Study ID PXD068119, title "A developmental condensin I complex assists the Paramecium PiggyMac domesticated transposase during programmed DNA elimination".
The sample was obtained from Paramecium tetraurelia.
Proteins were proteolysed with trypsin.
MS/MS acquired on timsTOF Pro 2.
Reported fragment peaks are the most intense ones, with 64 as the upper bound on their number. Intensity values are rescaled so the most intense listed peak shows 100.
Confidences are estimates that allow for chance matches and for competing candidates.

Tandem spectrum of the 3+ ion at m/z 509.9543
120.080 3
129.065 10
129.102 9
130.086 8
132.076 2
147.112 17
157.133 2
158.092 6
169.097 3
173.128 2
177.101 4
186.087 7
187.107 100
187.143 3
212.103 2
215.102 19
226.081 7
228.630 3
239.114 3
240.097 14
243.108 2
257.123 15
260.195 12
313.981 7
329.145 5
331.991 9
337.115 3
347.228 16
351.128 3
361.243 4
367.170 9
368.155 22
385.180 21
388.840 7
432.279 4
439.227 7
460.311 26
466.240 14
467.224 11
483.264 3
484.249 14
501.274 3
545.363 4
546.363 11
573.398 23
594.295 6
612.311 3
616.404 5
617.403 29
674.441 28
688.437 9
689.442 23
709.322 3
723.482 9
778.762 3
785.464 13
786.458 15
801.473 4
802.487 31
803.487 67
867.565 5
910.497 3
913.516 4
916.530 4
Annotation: y1-H2O at 129.102, y1-NH3 at 130.086, y1 at 147.112, b2-H2O at 239.114, b2-NH3 at 240.097, b2 at 257.123, y2 at 260.195, y3 at 347.228, b3-H2O at 367.170, b3-NH3 at 368.155, b3 at 385.180, y4 at 460.311, b4-H2O at 466.240, b4-NH3 at 467.224, b4 at 484.249, y5 at 573.398, b5-H2O at 594.295, b5 at 612.311, y6 at 674.441, b6-NH3 at 709.322, y7-NH3 at 785.464
Sequence: QQQVQNQTLLSLK (confidence 0.99)
PTMs: none; Elemental formula: C65H114N20O22; Calculated monoisotopic mass: 1526.8417 Da; Error: -0.4 ppm; Matched intensity: 39%; Cleavages seen: 10 of 12; Protein: SH2 domain-containing protein (GSPATT00016879001, A0DHH5); Protein's organism: Paramecium tetraurelia; Observed mass: 1526.841 Da